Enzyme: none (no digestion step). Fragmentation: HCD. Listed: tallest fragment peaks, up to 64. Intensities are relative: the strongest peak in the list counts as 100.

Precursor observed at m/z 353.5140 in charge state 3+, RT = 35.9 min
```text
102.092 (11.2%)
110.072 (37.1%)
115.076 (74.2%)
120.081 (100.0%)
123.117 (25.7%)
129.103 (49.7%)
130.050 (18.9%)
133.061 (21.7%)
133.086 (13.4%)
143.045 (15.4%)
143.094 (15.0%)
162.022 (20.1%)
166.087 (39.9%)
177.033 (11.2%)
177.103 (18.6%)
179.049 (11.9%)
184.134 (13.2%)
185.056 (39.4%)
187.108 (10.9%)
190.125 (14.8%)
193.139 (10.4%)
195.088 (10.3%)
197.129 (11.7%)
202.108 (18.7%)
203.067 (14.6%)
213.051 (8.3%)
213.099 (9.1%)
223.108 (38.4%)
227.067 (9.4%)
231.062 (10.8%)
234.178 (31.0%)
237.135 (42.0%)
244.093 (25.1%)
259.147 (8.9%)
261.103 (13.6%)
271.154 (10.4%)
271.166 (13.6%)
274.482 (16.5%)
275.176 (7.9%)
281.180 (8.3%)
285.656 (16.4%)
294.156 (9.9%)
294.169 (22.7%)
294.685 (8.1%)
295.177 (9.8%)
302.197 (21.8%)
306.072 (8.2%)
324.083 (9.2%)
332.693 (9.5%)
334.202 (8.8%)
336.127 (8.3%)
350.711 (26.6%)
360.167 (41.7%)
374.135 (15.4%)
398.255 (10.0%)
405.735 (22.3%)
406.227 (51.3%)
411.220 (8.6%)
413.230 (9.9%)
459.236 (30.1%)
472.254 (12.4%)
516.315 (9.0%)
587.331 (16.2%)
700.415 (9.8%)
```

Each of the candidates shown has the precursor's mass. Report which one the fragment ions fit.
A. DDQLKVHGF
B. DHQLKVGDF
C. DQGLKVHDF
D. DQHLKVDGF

Answer: A, DDQLKVHGF.

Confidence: very high
Assignments: 120.081 = Imm-F | 406.227 = y7-NH3^2+ | 360.167 = y3 | 166.087 = y1 | 223.108 = y2 | 110.072 = Imm-H | 459.236 = y4 | 350.711 = y6^2+ | 294.169 = y5^2+ | 285.656 = y5-NH3^2+ | 587.331 = y5 | 203.067 = a2 | 472.254 = y8^2+ | 231.062 = b2 | 294.156 = internal VHG | 700.415 = y6 | 213.051 = b2-H2O